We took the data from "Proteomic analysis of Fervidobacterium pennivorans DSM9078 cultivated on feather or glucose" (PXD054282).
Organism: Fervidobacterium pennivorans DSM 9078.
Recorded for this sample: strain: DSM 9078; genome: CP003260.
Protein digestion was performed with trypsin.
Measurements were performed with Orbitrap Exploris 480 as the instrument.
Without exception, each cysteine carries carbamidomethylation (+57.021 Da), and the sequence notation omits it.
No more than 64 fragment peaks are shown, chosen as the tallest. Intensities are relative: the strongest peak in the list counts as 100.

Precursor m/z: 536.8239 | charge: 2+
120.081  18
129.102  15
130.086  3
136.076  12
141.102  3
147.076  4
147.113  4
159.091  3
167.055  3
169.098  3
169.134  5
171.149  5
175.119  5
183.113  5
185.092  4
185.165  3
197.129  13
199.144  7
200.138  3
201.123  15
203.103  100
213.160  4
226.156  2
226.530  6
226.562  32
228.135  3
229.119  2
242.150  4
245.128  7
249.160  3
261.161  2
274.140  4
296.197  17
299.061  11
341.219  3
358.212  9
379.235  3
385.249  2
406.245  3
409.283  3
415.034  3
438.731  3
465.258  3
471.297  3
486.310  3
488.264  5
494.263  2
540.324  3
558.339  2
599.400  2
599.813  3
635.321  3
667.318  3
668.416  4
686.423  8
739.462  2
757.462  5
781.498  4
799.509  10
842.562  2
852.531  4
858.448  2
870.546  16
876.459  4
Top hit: KPFILSIAPS (prob. 0.99)
PTMs: none
Calculated mass: 1071.6328 Da
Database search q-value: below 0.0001
Source protein: Iron only hydrogenase large subunit (Ferpe_0857, H9UBS8)
Protein positions: 86-95
Observed mass: 1071.633 Da
Peptide ends: one end was not made by the enzyme
Order not shown by the fragments: K1-P2, F3-I4, P9-S10
Fragment matches:
mz,ion
203.103,y2
274.140,y3
226.156,b2
486.310,b4
599.400,b5
686.423,b6
799.509,b7
870.546,b8
185.092,y2-H2O
668.416,b6-H2O
781.498,b7-H2O
852.531,b8-H2O
358.212,PFI internal
471.297,PFIL internal
120.081,F immonium